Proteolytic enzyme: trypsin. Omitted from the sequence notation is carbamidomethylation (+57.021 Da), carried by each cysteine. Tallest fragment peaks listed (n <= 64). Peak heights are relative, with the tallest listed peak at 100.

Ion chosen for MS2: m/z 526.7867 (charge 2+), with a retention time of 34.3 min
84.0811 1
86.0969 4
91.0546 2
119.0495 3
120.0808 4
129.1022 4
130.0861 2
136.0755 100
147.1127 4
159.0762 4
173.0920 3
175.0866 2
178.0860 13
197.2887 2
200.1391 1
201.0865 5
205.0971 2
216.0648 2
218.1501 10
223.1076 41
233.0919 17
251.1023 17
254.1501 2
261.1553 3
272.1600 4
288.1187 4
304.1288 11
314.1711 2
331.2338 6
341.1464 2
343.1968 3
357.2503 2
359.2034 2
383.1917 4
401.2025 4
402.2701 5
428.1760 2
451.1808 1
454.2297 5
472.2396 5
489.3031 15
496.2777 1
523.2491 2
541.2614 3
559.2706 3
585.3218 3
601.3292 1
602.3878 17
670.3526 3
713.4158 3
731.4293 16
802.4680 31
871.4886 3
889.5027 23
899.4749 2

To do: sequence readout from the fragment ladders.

The precursor's neutral mass is 1051.559 Da, given m/z 526.7867 and charge 2+.

The y ladder begins at 19.018 (water plus a proton) and is read from the C-terminus:
y1 147.1127: +128.0949 = K
y2 218.1501: +71.0374 = A
y3 331.2338: +113.0837 = L/I
y4 402.2701: +71.0363 = A
y5 489.3031: +87.0330 = S
y6 602.3878: +113.0847 = L/I
y7 731.4293: +129.0415 = E
y8 802.4680: +71.0387 = A
y9 889.5027: +87.0347 = S
Subtracting the last y ion from MH+: 163.06 = Y

The b ladder begins at 1.007 (a proton) and is read from the N-terminus:
b2 251.1023: +250.0950 = tentatively S + Y, order unknown
b4 451.1808: +200.0785 = tentatively A + E, order unknown

The sequence assigned to this spectrum is YSAELSAIAK, and its computed mass is 1051.555 Da. These steps cannot tell L from I.

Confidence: secure
Ions assigned: 84.08 imm K-NH3 | 86.10 imm L/I | 129.10 y1-H2O | 130.09 y1-NH3 | 136.08 imm Y | 147.11 y1 | 159.08 int(SA) | 173.09 int(AE-CO) | 200.14 y2-H2O | 201.09 int(AE) | 218.15 y2 | 223.11 a2 | 233.09 b2-H2O | 251.10 b2 | 254.15 int(LSA-H2O) | 272.16 int(LSA) | 288.12 int(SAE) | 304.13 b3-H2O | 314.17 int(AEL) | 331.23 y3 | 343.20 int(SAIA) | 401.20 int(SAEL) | 402.27 y4 | 451.18 b4 | 489.30 y5 | 602.39 y6 | 713.42 y7-H2O | 731.43 y7 | 802.47 y8 | 871.49 y9-H2O | 889.50 y9